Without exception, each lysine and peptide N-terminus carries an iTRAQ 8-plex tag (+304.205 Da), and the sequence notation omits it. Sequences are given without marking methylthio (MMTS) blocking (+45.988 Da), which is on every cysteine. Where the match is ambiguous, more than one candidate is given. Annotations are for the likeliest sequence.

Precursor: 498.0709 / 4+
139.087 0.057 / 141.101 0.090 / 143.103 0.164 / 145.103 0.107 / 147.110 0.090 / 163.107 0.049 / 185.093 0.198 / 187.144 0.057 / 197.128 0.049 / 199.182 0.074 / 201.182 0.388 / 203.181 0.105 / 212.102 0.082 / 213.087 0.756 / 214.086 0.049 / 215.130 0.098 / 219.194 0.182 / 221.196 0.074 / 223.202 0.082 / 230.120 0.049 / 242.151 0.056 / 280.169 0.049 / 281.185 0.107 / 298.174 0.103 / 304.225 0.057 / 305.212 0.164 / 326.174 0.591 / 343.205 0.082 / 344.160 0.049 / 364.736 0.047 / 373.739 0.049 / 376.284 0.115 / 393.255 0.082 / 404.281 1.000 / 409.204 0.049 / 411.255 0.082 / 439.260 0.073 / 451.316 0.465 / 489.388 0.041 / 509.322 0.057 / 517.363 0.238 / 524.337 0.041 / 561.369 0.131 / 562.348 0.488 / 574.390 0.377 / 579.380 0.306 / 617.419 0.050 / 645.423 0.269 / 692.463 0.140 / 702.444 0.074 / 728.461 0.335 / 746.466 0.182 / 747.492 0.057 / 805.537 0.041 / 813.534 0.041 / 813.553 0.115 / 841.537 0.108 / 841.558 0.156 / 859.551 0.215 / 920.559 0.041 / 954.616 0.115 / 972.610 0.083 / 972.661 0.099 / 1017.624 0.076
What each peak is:
* 451.32 = y1
* 579.38 = y2
* 692.46 = y3
* 805.54 = y4
* 920.56 = y5
* 1017.62 = y6
* 509.32 = y6^2
* 404.28 = b1
* 517.36 = b2
* 574.39 = b3
* 645.42 = b4
* 746.47 = b5
* 859.55 = b6
* 561.37 = y2-18
* 562.35 = y2-17
* 728.46 = b5-18
* 841.54 = b6-18
* 954.62 = b7-18
* 376.28 = a1
* 185.09 = internal PD-28
* 213.09 = internal PD
* 242.15 = internal IQ
* 305.21 = cleaved tag
First choice: VLGATLLPDLIQK (confident)
Modified residues: only the fixed ones | Elemental formula: C78[13C]14H161N21[15N]2O24 | Error: +2.5 ppm | Share of listed intensity explained: 59% | Bonds covered: 12 of 12 | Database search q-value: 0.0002 | From protein: Puromycin-sensitive aminopeptidase (NPEPPS, P55786) | Residues whose order the peaks leave open: none

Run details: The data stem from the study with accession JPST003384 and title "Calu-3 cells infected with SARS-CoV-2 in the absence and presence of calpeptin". Organism: Homo sapiens. Experimental condition: strain: Calu-3; material: cells. The digest was prepared with trypsin. The experiment used TripleTOF 5600 as its mass spectrometer.